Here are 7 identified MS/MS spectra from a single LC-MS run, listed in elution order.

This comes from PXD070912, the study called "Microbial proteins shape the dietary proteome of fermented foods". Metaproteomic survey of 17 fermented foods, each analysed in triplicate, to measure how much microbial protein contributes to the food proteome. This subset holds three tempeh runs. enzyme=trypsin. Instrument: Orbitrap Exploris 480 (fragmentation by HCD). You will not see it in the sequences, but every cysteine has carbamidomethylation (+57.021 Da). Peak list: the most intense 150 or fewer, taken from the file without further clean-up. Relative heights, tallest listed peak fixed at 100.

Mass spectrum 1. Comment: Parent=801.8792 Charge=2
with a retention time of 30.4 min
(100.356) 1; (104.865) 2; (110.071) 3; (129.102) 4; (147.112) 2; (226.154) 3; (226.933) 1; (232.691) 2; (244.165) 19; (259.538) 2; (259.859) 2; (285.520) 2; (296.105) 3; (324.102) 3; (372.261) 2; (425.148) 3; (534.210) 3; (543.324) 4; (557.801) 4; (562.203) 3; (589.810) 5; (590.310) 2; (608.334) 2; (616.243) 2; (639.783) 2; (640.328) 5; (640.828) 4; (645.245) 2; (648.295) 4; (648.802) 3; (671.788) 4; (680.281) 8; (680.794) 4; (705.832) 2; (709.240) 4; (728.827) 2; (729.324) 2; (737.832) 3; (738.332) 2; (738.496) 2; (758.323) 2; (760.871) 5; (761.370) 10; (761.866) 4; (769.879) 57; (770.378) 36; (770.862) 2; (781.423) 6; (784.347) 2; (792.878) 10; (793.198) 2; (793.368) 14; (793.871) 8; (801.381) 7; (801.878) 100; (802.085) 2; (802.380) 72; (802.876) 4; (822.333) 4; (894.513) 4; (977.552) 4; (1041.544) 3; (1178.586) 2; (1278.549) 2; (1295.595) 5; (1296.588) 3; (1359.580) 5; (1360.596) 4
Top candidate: CYTHM(+15.99)ITHGNKPK
ID confidence: near certain, 99%
PTMs: oxidation on M5 | Theoretical neutral mass: 1601.7443 Da | Cleavages seen: 9 of 12
Assigned peaks: 110.071 = immonium H; 129.102 = y1-18; 147.112 = y1; 226.154 = y2-18; 244.165 = y2; 296.105 = a2; 324.102 = b2; 372.261 = y3; 425.148 = b3; 534.210 = a4; 543.324 = y5; 562.203 = b4; 589.810 = y10^2+; 590.310 = y10^2+ 13C; 608.334 = y11-64^2+; 616.243 = b10^2+; 640.328 = y11^2+; 640.828 = y11^2+ 13C; 645.245 = b5-64; 671.788 = b11-17^2+; 709.240 = b5; 728.827 = b12^2+; 729.324 = b12^2+ 13C; 758.323 = b6-64; 769.879 = p-64^2+; 770.378 = p-64^2+ 13C; 781.423 = y7; 792.878 = p-18^2+; 793.368 = p-17^2+; 793.871 = p-17^2+ 13C; 801.878 = p^2+; 802.380 = p^2+ 13C; 802.876 = p^2+ 13C2; 822.333 = b6; 894.513 = y8; 977.552 = y9-64; 1041.544 = y9; 1178.586 = y10; 1295.595 = b11-64; 1296.588 = b11-64 13C; 1359.580 = b11

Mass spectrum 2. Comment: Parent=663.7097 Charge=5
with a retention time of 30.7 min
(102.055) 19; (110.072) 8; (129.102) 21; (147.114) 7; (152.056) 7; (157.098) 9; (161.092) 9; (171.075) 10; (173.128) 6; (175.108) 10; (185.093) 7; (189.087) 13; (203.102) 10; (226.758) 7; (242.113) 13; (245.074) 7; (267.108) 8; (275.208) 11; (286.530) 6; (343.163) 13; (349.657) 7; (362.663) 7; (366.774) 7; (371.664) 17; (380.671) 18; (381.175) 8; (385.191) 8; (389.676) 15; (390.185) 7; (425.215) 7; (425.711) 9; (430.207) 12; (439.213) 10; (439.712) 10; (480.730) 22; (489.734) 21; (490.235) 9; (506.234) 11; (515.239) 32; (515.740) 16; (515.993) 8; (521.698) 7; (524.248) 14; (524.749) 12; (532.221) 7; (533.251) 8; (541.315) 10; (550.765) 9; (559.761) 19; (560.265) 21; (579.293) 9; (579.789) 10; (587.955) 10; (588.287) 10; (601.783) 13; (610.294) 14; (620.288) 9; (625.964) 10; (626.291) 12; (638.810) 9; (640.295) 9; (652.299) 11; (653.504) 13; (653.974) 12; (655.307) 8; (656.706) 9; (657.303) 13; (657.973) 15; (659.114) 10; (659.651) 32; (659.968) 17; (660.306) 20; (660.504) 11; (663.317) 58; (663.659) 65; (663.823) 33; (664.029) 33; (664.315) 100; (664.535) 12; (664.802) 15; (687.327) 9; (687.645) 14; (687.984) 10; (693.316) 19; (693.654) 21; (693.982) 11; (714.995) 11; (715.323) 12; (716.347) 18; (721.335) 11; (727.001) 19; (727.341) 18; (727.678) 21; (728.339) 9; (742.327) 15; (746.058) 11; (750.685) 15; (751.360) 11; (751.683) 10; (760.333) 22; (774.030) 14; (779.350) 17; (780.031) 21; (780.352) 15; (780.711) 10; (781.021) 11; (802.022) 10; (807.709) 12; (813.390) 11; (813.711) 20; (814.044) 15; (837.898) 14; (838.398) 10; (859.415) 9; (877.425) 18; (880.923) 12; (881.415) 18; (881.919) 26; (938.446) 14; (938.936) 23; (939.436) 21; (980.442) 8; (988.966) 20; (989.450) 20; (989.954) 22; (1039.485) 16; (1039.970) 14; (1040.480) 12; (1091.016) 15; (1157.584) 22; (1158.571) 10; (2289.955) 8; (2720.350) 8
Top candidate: EHAHTTTVTSATTTDSGANHHPTTTTDHEKK
ID confidence: near certain, 99%
PTMs: none | Theoretical neutral mass: 3313.5196 Da | Cleavages seen: 15 of 30
Assigned peaks: 102.055 = a1; 110.072 = immonium H; 129.102 = y1-18; 147.114 = y1; 267.108 = b2; 275.208 = y2; 380.671 = b7-18^2+; 381.175 = b7-18^2+ 13C; 389.676 = b7^2+; 430.207 = b8-18^2+; 439.213 = b8^2+; 439.712 = b8^2+ 13C; 480.730 = b9-18^2+; 489.734 = b9^2+; 490.235 = b9^2+ 13C; 524.248 = b10-18^2+; 524.749 = b10-18^2+ 13C; 533.251 = b10^2+; 541.315 = y4; 559.761 = b11-18^2+; 560.265 = b11-18^2+ 13C; 579.293 = y10^2+; 579.789 = y10^2+ 13C; 610.294 = b12-18^2+; 625.964 = y17^3+; 638.810 = y11-18^2+; 659.651 = y18^3+; 693.316 = y19^3+; 693.654 = y19^3+ 13C; 693.982 = y19^3+ 13C2; 716.347 = y12^2+; 727.001 = y20^3+; 727.341 = y20^3+ 13C; 727.678 = y20^3+ 13C2; 750.685 = y21^3+; 760.333 = b7-18; 813.390 = y23^3+; 859.415 = b8-18; 877.425 = b8; 880.923 = y16^2+; 938.446 = y17^2+; 980.442 = y18-17^2+; 988.966 = y18^2+; 1039.485 = y19^2+; 1157.584 = y10

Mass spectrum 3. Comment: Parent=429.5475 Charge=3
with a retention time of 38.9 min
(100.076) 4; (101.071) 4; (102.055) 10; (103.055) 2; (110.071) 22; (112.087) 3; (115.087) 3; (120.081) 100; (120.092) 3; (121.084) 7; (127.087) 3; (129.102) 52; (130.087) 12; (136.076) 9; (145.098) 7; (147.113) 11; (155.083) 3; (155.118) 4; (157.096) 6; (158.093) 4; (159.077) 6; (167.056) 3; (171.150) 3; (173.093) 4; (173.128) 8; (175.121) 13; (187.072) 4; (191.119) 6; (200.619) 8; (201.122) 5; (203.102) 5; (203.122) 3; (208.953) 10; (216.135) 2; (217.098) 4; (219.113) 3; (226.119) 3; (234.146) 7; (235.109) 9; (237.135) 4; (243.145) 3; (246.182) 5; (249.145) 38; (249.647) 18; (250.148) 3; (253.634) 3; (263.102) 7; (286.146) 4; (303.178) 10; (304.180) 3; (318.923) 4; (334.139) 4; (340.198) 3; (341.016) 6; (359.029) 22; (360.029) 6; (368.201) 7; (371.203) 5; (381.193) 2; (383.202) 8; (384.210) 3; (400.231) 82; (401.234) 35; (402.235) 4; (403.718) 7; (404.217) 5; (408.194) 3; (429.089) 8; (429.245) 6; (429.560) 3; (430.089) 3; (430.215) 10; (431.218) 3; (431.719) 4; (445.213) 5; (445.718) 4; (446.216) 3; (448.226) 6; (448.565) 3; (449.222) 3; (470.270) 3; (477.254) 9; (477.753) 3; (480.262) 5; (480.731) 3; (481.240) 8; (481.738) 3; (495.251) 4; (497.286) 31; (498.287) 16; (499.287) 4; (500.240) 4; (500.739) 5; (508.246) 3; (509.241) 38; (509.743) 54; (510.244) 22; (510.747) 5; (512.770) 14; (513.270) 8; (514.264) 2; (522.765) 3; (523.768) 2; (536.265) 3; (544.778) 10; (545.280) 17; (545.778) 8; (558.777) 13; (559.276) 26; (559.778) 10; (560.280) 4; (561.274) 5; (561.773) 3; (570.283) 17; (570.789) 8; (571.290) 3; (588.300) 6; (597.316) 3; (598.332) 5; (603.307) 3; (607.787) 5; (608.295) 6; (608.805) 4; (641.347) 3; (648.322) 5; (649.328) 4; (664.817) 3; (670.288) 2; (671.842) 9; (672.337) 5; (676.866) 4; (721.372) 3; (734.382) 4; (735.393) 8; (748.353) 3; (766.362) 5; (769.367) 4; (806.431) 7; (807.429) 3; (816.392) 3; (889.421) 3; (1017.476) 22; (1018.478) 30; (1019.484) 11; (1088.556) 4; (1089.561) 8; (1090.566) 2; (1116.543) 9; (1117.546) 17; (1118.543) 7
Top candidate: FDAFAHQVHSK
ID confidence: near certain, 99%
PTMs: none | Theoretical neutral mass: 1285.6204 Da | Cleavages seen: 10 of 10
Assigned peaks: 101.071 = immonium Q; 110.071 = immonium H; 120.081 = immonium F; 121.084 = immonium F 13C; 129.102 = y1-18; 130.087 = y1-17; 147.113 = y1; 216.135 = y2-18; 234.146 = y2; 235.109 = a2; 263.102 = b2; 334.139 = b3; 368.201 = y6^2+; 371.203 = y3; 403.718 = y7^2+; 404.217 = y7^2+ 13C; 470.270 = y4; 477.254 = y8^2+; 477.753 = y8^2+ 13C; 512.770 = y9^2+; 513.270 = y9^2+ 13C; 561.274 = y10-18^2+; 561.773 = y10-18^2+ 13C; 570.283 = y10^2+; 570.789 = y10^2+ 13C; 571.290 = y10^2+ 13C2; 598.332 = y5; 735.393 = y6; 806.431 = y7; 807.429 = y7 13C

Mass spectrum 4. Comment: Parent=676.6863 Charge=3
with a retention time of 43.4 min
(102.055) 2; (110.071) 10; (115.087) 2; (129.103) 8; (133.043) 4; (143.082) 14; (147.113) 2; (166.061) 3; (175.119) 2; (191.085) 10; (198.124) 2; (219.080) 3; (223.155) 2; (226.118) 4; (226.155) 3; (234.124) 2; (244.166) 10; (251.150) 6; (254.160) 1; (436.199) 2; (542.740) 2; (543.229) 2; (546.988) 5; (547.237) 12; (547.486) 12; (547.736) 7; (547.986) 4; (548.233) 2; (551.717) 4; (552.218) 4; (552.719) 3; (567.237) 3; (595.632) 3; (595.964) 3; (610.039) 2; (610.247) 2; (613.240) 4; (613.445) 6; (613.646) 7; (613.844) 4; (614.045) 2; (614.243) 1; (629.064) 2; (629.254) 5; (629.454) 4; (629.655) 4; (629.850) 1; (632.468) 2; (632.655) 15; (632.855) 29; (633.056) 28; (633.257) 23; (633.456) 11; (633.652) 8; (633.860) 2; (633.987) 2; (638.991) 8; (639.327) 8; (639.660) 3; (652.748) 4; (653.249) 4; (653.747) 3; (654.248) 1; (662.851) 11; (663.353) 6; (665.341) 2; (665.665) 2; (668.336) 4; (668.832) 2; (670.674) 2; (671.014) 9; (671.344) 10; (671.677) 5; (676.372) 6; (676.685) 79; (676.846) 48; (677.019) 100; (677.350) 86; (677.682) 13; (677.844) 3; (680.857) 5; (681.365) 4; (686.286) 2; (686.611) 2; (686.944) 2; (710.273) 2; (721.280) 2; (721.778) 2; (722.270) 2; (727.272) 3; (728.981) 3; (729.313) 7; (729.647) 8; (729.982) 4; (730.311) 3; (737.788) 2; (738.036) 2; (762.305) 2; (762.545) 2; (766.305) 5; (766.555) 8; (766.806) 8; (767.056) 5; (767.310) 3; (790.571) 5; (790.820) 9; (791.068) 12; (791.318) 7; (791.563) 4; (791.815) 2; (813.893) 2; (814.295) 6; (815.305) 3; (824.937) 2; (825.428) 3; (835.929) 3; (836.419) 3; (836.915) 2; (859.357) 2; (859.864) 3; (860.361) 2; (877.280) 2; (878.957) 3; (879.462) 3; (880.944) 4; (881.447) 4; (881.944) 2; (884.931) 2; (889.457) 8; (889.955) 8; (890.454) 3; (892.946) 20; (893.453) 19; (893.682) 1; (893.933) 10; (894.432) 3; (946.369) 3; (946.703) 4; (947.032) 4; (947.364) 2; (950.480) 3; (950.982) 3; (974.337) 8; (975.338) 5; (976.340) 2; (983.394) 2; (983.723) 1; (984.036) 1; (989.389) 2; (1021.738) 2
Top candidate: LHENIARPSRADFYNPK
ID confidence: very likely, 90%
PTMs: none | Theoretical neutral mass: 2027.0337 Da | Cleavages seen: 7 of 16
Assigned peaks: 102.055 = immonium E; 110.071 = immonium H; 129.103 = y1-18; 147.113 = y1; 223.155 = a2; 226.155 = y2-18; 244.166 = y2; 251.150 = b2; 638.991 = y16^3+; 639.327 = y16^3+ 13C; 639.660 = y16^3+ 13C2; 668.336 = y5; 670.674 = p-18^3+; 671.014 = p-17^3+; 671.344 = p-17^3+ 13C; 671.677 = p-17^3+ 13C2; 676.685 = p^3+; 677.019 = p^3+ 13C; 677.350 = p^3+ 13C2; 677.682 = p^3+ 13C3; 680.857 = b12^2+; 824.937 = y14^2+; 835.929 = b14^2+; 880.944 = y15-17^2+; 881.447 = y15-17^2+ 13C; 881.944 = y15-17^2+ 13C2; 889.457 = y15^2+; 889.955 = y15^2+ 13C; 890.454 = y15^2+ 13C2; 892.946 = b15^2+; 893.453 = b15^2+ 13C

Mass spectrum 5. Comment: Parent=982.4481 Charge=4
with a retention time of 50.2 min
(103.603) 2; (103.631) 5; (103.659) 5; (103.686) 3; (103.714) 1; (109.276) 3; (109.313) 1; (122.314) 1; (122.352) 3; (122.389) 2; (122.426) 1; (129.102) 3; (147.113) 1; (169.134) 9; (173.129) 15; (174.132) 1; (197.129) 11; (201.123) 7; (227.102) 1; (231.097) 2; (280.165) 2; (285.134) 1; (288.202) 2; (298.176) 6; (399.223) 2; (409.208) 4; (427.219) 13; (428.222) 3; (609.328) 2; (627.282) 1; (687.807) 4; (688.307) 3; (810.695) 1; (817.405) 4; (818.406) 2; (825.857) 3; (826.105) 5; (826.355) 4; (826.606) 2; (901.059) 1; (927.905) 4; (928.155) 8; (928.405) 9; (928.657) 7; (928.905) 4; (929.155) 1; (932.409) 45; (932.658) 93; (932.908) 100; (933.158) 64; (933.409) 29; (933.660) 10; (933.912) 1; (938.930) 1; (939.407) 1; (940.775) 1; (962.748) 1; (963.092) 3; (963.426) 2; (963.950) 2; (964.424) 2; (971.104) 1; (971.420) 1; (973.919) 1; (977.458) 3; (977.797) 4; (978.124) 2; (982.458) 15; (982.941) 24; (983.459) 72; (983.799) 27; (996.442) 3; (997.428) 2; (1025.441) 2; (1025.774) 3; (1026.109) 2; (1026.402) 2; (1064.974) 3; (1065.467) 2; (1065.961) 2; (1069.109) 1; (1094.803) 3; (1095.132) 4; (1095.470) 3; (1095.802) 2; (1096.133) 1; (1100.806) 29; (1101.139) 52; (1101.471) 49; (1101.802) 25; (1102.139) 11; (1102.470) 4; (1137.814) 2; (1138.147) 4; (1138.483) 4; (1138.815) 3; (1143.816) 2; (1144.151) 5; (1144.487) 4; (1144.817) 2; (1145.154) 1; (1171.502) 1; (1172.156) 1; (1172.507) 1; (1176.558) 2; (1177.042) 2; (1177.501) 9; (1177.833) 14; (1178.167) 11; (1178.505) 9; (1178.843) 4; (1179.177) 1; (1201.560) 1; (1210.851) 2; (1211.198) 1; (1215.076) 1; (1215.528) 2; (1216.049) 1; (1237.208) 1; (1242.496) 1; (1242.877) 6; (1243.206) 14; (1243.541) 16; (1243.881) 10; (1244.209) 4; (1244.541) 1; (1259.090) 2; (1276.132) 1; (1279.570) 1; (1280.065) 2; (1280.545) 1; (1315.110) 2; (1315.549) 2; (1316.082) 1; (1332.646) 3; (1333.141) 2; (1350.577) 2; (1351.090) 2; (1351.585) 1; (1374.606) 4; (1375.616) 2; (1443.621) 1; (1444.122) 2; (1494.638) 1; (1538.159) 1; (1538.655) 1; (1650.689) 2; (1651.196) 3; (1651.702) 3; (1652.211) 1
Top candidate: TVPVTEPESTGEAAESNVHDAESSKPTEDDGPSESAAAK
ID confidence: very likely, 90%
PTMs: none | Theoretical neutral mass: 3925.7461 Da | Cleavages seen: 17 of 38
Assigned peaks: 129.102 = y1-18; 147.113 = y1; 173.129 = a2; 174.132 = a2 13C; 201.123 = b2; 280.165 = b3-18; 298.176 = b3; 409.208 = y9^2+; 427.219 = int(PVTE); 428.222 = int(PVTE) 13C; 609.328 = b6-18; 687.807 = y14^2+; 688.307 = y14^2+ 13C; 817.405 = y9; 818.406 = y9 13C; 932.409 = y37^4+; 932.658 = y37^4+ 13C; 932.908 = y37^4+ 13C2; 933.158 = y37^4+ 13C3; 938.930 = y19^2+; 962.748 = y29^3+; 996.442 = y20^2+; 1025.441 = y31^3+; 1025.774 = y31^3+ 13C; 1026.109 = y31^3+ 13C2; 1064.974 = y21^2+; 1065.467 = y21^2+ 13C; 1065.961 = y21^2+ 13C2; 1100.806 = y33^3+; 1101.139 = y33^3+ 13C; 1101.471 = y33^3+ 13C2; 1101.802 = y33^3+ 13C3; 1143.816 = y34^3+; 1144.151 = y34^3+ 13C; 1144.487 = y34^3+ 13C2; 1144.817 = y34^3+ 13C3; 1171.502 = y23^2+; 1177.501 = y35^3+; 1177.833 = y35^3+ 13C; 1178.167 = y35^3+ 13C2; 1178.505 = y35^3+ 13C3; 1237.208 = b37^3+; 1242.877 = y37^3+; 1243.206 = y37^3+ 13C; 1243.541 = y37^3+ 13C2; 1243.881 = y37^3+ 13C3; 1279.570 = y25^2+; 1280.065 = y25^2+ 13C; 1350.577 = y27^2+; 1351.090 = y27^2+ 13C; 1351.585 = y27^2+ 13C2; 1374.606 = y14; 1375.616 = y14 13C; 1443.621 = y29^2+; 1444.122 = y29^2+ 13C; 1650.689 = y33^2+; 1651.196 = y33^2+ 13C; 1651.702 = y33^2+ 13C2; 1652.211 = y33^2+ 13C3

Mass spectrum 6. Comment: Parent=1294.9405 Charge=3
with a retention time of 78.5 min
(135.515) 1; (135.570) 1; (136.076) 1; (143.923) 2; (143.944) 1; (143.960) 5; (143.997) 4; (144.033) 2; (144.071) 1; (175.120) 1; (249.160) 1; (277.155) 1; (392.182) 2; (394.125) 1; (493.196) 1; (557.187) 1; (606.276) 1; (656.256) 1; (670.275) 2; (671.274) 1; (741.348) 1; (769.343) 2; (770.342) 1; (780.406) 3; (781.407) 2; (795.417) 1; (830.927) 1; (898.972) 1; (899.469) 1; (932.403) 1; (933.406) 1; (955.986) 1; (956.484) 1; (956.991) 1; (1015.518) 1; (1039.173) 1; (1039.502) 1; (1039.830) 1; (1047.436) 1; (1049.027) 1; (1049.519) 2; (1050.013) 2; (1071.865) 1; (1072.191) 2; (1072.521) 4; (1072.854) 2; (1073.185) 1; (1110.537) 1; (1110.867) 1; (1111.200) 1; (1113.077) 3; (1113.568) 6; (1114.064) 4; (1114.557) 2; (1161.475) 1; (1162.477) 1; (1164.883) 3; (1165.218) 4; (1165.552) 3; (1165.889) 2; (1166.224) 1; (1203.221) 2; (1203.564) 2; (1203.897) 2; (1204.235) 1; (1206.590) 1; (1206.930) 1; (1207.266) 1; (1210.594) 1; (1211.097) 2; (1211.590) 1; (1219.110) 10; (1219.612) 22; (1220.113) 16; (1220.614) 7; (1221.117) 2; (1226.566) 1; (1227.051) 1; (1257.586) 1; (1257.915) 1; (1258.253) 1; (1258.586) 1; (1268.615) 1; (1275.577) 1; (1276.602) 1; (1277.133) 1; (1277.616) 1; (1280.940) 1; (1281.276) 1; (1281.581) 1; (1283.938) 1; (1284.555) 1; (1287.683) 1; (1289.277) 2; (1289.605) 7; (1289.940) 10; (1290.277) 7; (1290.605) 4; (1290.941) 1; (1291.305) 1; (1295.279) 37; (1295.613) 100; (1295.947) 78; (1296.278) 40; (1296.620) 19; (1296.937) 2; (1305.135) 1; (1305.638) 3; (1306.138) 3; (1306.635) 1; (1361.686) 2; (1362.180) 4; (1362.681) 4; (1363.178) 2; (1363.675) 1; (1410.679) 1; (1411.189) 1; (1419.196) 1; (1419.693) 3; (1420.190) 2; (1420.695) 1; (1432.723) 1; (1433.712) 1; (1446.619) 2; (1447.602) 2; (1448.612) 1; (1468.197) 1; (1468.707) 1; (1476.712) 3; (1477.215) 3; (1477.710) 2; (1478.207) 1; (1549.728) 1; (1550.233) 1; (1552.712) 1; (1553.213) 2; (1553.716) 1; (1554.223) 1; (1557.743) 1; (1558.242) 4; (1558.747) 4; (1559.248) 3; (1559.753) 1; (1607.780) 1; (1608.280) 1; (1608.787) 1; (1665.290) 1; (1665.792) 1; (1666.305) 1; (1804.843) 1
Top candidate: IYDYDVYNDLGDPDKGENHARPVLGGNDTFPYPR
ID confidence: near certain, 99%
PTMs: none | Theoretical neutral mass: 3881.7921 Da | Cleavages seen: 17 of 33
Assigned peaks: 136.076 = immonium Y; 175.120 = y1; 249.160 = a2; 277.155 = b2; 392.182 = b3; 394.125 = int(DYD); 493.196 = int(DYDV); 557.187 = int(YDYD); 670.275 = b5; 671.274 = b5 13C; 741.348 = a6; 769.343 = b6; 770.342 = b6 13C; 780.406 = y6; 781.407 = y6 13C; 898.972 = y16^2+; 899.469 = y16^2+ 13C; 932.403 = b7; 933.406 = b7 13C; 955.986 = y17^2+; 956.484 = y17^2+ 13C; 956.991 = y17^2+ 13C2; 1049.027 = y19^2+; 1113.077 = y20^2+; 1161.475 = b9; 1162.477 = b9 13C; 1210.594 = y22-17^2+; 1211.097 = y22-17^2+ 13C; 1211.590 = y22-17^2+ 13C2; 1219.110 = y22^2+; 1219.612 = y22^2+ 13C; 1220.113 = y22^2+ 13C2; 1220.614 = y22^2+ 13C3; 1276.602 = y23^2+; 1289.277 = p-17^3+; 1289.605 = p-17^3+ 13C; 1289.940 = p-17^3+ 13C2; 1290.277 = p-17^3+ 13C3; 1305.135 = y24^2+; 1305.638 = y24^2+ 13C; 1306.138 = y24^2+ 13C2; 1306.635 = y24^2+ 13C3; 1361.686 = y25^2+; 1362.180 = y25^2+ 13C; 1362.681 = y25^2+ 13C2; 1363.178 = y25^2+ 13C3; 1410.679 = y26-17^2+; 1411.189 = y26-17^2+ 13C; 1419.196 = y26^2+; 1419.693 = y26^2+ 13C; 1420.190 = y26^2+ 13C2; 1420.695 = y26^2+ 13C3; 1432.723 = y13; 1446.619 = b12; 1557.743 = y28^2+

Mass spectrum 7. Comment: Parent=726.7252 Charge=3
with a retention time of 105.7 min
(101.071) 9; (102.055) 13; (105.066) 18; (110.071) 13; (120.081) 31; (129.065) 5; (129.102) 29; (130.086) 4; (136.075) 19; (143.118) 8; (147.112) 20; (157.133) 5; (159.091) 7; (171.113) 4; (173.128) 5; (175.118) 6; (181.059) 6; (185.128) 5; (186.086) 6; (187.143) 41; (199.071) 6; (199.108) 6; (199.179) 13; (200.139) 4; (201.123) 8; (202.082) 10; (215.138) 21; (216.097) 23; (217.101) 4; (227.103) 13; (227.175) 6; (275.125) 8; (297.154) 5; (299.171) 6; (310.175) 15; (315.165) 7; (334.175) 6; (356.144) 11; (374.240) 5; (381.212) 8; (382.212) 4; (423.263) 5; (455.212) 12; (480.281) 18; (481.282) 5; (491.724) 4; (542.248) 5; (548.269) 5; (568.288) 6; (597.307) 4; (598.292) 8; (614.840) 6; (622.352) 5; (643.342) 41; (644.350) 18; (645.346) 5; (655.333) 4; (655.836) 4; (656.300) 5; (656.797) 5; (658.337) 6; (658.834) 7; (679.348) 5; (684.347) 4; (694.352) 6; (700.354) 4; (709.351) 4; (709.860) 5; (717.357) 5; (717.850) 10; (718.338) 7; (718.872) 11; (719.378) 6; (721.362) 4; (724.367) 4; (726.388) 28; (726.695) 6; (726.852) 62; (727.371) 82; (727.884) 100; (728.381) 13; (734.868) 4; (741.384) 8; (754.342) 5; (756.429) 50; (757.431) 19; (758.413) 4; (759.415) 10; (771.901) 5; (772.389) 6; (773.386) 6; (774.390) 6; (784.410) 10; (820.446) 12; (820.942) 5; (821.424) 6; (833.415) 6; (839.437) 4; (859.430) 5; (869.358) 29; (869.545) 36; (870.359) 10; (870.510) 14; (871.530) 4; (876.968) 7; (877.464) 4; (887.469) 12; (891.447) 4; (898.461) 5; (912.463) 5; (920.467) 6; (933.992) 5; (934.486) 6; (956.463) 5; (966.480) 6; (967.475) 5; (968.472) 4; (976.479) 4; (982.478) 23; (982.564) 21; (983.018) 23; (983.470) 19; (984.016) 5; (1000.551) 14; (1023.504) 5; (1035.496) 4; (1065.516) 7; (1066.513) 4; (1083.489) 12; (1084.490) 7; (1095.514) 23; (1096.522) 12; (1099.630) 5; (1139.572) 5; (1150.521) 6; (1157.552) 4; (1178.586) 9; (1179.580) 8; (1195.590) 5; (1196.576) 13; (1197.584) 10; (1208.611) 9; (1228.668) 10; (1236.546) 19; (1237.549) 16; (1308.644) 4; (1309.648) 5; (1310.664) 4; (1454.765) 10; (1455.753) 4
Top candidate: TLPPTQSNEDLLILYGLYK
ID confidence: near certain, 99%
PTMs: none | Theoretical neutral mass: 2177.1620 Da | Cleavages seen: 11 of 18
Assigned peaks: 101.071 = immonium Q; 102.055 = immonium E; 129.102 = y1-18; 130.086 = y1-17; 136.075 = immonium Y; 147.112 = y1; 187.143 = a2; 215.138 = b2; 310.175 = y2; 334.175 = int(LYG); 423.263 = y3; 480.281 = y4; 481.282 = y4 13C; 643.342 = y5; 644.350 = y5 13C; 756.429 = y6; 757.431 = y6 13C; 933.992 = y16^2+; 934.486 = y16^2+ 13C; 1083.489 = b10; 1084.490 = b10 13C; 1196.576 = b11; 1197.584 = b11 13C; 1309.648 = b12